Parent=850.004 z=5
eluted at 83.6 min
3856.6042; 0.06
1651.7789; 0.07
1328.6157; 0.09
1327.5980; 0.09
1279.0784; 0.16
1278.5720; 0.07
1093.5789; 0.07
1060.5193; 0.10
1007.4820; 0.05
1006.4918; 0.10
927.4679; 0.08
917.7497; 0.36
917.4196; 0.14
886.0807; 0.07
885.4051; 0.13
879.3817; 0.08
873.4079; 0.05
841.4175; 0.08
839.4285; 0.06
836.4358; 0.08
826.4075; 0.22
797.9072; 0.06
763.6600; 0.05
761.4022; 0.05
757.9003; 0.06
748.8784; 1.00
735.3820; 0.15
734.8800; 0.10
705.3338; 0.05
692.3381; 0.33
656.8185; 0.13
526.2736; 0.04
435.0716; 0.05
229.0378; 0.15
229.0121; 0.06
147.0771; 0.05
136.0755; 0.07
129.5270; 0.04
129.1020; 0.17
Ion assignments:
- y4, 526.2736
- y13(2+), 826.4075
- y21(2+), 1278.5720
- y23(3+) +PP, 917.4196
- b12(2+), 656.8185
- b13(2+) +A, 692.3381
- b14(2+) +L, 748.8784
- y23(3+) 13C, 917.7497
- y21(2+) 13C, 1279.0784
Best candidate: KC[Carbamidomethyl]DPDAARAIVDALPPPC[Carbamidomethyl]ESAC[Carbamidomethyl]TVPTDVDKWFHHQKN
Chance of being right: 0.60
Also possible: anything else [0.40]
Precursor neutral mass: 4244.984 Da

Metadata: Derived from Homo sapiens. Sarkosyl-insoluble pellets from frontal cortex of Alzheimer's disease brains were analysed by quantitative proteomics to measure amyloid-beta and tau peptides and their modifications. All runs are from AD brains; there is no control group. Experimental condition: material: frontal cortex; clinical group: Alzheimer's disease. Protease for the digest: Lys-N. MS2 spectra: HCD, acquired on Orbitrap Eclipse.